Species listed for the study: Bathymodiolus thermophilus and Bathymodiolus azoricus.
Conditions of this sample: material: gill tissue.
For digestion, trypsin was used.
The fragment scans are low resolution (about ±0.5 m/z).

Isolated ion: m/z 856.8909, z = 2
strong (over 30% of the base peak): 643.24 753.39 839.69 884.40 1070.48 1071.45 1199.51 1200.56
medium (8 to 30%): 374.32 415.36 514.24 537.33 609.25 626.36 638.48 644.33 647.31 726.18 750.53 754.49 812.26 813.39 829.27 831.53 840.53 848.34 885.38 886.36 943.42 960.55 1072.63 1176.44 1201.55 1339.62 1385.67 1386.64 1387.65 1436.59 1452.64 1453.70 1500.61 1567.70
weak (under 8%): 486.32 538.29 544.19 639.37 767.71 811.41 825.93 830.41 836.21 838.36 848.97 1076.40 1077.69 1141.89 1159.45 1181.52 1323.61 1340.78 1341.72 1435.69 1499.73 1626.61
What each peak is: 374.32 y3 +LNK; 537.33 y4 +Y; 638.48 y5 +T; 753.39 y6 +D; 884.40 y7 +M; 1070.48 y8 +W; 1199.51 y9 +E; 1385.67 y10 +W; 1499.73 y11 +N; 750.53 y11 2+; 514.24 b4; 643.24 b5 +E; 829.27 b6 +W; 960.55 b7 +M; 1176.44 b9 +DT; 1339.62 b10 +Y; 1452.64 b11 +L; 1181.52 y9-H2O; 626.36 b5-NH3; 811.41 b6-H2O; 812.26 b6-NH3; 943.42 b7-NH3; 1159.45 b9-NH3; 1435.69 b11-NH3; 486.32 a4; 538.29 y4 13C; 639.37 y5 13C; 644.33 b5 13C; 754.49 y6 13C; 813.39 b6-NH3 13C; 830.41 b6 13C; 885.38 y7 13C; 1071.45 y8 13C; 1200.56 y9 13C; 1340.78 b10 13C; 1453.70 b11 13C
Candidate peptides:
1. VNNWEWMDTYLNK [99%]
Chemical formula: C78H109N19O23S
Precursor mass error: +0.5 ppm
Intensity explained: 70%
Bonds covered: 10 of 12